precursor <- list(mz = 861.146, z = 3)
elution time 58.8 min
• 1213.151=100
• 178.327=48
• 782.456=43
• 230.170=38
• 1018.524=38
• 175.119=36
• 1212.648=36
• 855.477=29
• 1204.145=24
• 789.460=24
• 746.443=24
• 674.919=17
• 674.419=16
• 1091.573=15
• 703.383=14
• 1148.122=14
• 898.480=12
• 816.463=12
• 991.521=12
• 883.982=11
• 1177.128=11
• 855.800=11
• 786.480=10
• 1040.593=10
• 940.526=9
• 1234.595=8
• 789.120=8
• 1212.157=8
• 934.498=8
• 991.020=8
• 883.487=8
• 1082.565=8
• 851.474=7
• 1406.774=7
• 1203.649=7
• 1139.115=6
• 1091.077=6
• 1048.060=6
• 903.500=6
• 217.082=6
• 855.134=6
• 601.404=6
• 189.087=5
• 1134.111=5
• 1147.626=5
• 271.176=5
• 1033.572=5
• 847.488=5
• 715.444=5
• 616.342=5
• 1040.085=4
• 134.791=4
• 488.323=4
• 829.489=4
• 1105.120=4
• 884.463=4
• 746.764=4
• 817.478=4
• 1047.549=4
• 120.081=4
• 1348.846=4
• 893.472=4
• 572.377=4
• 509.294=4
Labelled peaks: 175.119 y1 +R; 488.323 y4 +SLL; 601.404 y5 +L; 715.444 y6 +N; 786.480 y7 +A; 572.377 y8(2+) +K[TMT6plex]; 674.419 y10(2+) +GF; 782.456 y12(2+) +SE; 883.487 y14(2+) +SD; 789.120 y17(3+) +EK[TMT6plex]I; 217.082 b2 +SE; 703.383 b4 +EK[TMT6plex]; 816.463 b5 +I; 903.500 b6 +S; 1018.524 b7 +D; 1234.595 b9 +SE; 898.480 b12(2+) +GFK[TMT6plex]; 991.020 b14(2+) +AN; 1047.549 b15(2+) +L; 1091.077 b16(2+) +S; 1147.626 b17(2+) +L; 1204.145 b18(2+) +L; 271.176 y2-17; 1082.565 b16-17(2+); 1139.115 b17-17(2+); 189.087 a2; 855.134 prec-18(3+); 855.477 prec-17(3+); 120.081 Imm-F; 230.170 intact tag; 674.919 y10(2+) 13C; 883.982 y14(2+) 13C; 991.521 b14(2+) 13C; 1048.060 b15(2+) 13C; 1091.573 b16(2+) 13C; 1148.122 b17(2+) 13C
Proposed peptides:
1. SEEK[TMT6plex]ISDSEGFK[TMT6plex]ANLSLLR, probability 99%
Modifications: a TMT 6/10/11-plex tag on K4 and a TMT 6/10/11-plex tag on K12
Intensity explained: 55%
Cleavages seen: 14 of 18
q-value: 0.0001
Protein match: Splicing factor, proline- and glutamine-rich (SFPQ, P23246)
Organism: Homo sapiens
Observed mass: 2580.416 Da
Residues the ladder does not order: S1-E2, E3-K4, S8-E9, G10-F11

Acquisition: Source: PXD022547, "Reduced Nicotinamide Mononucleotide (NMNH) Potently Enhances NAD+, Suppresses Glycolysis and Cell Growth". Source organism: Homo sapiens. Digestion: trypsin. Instrument: Orbitrap Fusion Lumos, HCD.